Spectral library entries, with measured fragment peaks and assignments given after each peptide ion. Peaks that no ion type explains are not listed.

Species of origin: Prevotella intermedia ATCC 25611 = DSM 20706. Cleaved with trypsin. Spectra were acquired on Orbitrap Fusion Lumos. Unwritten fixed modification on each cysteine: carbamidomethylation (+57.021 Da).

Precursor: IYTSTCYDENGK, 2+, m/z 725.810
129.1016/7 = y1-18
136.0752/76 = imm. Y
171.0758/5 = int. TS-18
189.0861/6 = int. TS
204.1335/5 = y2
237.1227/9 = int. YT-28
249.1593/100 = a2
262.0853/4 = int. TC
265.1175/10 = int. YT
277.1543/41 = b2
301.1483/4 = y3-17
318.1766/19 = y3
378.2013/9 = b3
429.2099/6 = y4-18
447.2201/14 = y4
562.2453/15 = y5
708.2946/4 = b6-18
716.8058/6 = precursor-18^2
885.3391/22 = y7
986.3867/18 = y8
1073.4174/33 = y9
1156.4479/6 = y10-18
1174.4648/68 = y10
1337.5320/9 = y11
Match confidence: almost certain

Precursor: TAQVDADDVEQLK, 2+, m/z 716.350
101.0705/43 = imm. Q
129.1019/17 = y1-18
130.0860/6 = y1-17
145.0968/29 = a2
147.1125/11 = y1
173.0917/27 = b2
200.1025/11 = int. AQ
200.1390/15 = int. QV-28
228.1337/10 = int. QV
260.1961/7 = y2
301.1504/49 = b3
370.2452/6 = y3-18
371.2273/5 = y3-17
388.2550/14 = y3
400.2188/9 = b4
517.2976/15 = y4
616.3663/15 = y5
621.3039/31 = y11-18^2
731.3927/19 = y6
846.4191/28 = y7
917.4557/36 = y8
1015.4571/5 = y9-17
1032.4835/100 = y9
1131.5505/68 = y10
1242.5892/13 = y11-17
1259.6088/9 = y11
Match confidence: almost certain

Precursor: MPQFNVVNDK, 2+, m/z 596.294
101.0706/11 = imm. Q
104.0526/34 = imm. M
129.1020/10 = y1-18
130.0860/5 = y1-17
147.1126/13 = y1
198.1235/7 = int. PQ-28
201.1054/13 = a2
226.1185/38 = int. PQ
229.1004/9 = b2
262.1188/4 = int. FN
262.1397/16 = y2
357.1591/13 = b3
359.1561/9 = y3-17
361.1870/6 = int. FNV
373.1871/9 = int. PQF
376.1827/32 = y3
473.2429/11 = y8-18^2
473.7441/11 = y8-18^2 iso1
475.2511/28 = y4
487.2304/6 = int. PQFN
522.2620/18 = y9-17^2
522.7631/19 = y9-17^2 iso1
530.7748/85 = y9^2
531.2762/100 = y9^2 iso1
574.3189/10 = y5
586.2982/9 = int. PQFNV
685.3662/5 = int. PQFNVV
688.3624/24 = y6
717.3387/5 = b6
835.4302/49 = y7
946.4637/15 = y8-17
963.4881/23 = y8
1060.5410/19 = y9
1061.5441/22 = y9 iso1
Match confidence: almost certain

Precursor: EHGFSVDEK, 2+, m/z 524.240
84.0804/48 = imm. K-17
102.0546/21 = a1
110.0709/40 = imm. H
120.0804/13 = imm. F
129.1019/99 = y1-18
130.0859/36 = y1-17
147.1124/75 = y1
249.0981/87 = b2-18
258.1447/68 = y2-18
267.1086/70 = b2
276.1552/78 = y2
306.1193/25 = b3-18
391.1838/22 = y3
453.1890/17 = b4-18
459.7198/44 = y8^2
515.2346/52 = precursor-18^2
577.2824/26 = y5
724.3513/15 = y6
754.3164/28 = b7-18
772.3286/19 = b7
781.3726/100 = y7
Match confidence: almost certain